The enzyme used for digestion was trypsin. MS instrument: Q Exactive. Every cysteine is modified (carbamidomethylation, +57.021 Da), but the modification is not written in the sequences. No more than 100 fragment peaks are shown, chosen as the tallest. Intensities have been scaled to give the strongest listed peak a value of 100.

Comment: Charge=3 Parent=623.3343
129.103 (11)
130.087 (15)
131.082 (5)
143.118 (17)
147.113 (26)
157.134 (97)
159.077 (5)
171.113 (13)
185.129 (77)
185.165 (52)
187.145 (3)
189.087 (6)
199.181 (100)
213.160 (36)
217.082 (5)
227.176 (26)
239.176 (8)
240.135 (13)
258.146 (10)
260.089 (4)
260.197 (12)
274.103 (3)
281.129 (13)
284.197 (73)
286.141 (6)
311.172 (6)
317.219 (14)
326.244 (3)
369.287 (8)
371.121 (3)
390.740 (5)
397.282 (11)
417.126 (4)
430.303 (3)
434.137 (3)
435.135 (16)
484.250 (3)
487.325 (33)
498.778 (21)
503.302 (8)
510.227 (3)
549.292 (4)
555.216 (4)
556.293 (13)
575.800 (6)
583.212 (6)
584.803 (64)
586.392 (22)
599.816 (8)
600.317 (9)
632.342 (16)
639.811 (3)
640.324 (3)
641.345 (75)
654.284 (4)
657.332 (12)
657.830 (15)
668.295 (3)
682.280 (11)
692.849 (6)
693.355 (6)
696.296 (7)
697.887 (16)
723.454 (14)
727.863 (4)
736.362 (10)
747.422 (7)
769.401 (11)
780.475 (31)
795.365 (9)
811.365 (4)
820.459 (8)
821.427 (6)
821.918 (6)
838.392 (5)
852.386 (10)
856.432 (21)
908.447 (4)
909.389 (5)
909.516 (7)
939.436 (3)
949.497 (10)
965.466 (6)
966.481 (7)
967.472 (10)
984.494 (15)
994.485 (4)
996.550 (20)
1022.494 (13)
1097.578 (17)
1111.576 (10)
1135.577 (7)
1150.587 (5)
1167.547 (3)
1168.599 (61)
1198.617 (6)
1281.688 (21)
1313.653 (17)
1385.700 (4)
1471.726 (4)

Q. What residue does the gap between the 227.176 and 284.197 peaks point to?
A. It works out to 57.021, which fits glycine (G) (residue mass 57.021).

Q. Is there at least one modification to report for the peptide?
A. Reportable modification: yes; deamidation on N7.

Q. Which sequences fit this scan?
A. LIGLSAN[Deamidated]TIQSHEGWIK
Assignment confidence: 99%

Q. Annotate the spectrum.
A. 199.181 -> a2; 284.197 -> b3; 227.176 -> b2; 147.113 -> y1; 856.432 -> y7; 1313.653 -> y11; 1097.578 -> y9; 632.342 -> y5; 984.494 -> y8; 130.087 -> y1-NH3; 657.830 -> y11++ isotope; 240.135 -> int GLS-H2O; 260.197 -> y2; 657.332 -> y11++; 129.103 -> y1-H2O; 397.282 -> b4; 769.401 -> y6; 967.472 -> y8-NH3; 258.146 -> int GLS; 736.362 -> y13++; 600.317 -> y10++ isotope; 369.287 -> a4; 599.816 -> y10++; 503.302 -> y4; 966.481 -> y8-H2O; 693.355 -> y12++ isotope; 1198.617 -> y10; 692.849 -> y12++; 549.292 -> y9++; 1471.726 -> y13; 274.103 -> int SAN[Deamidated]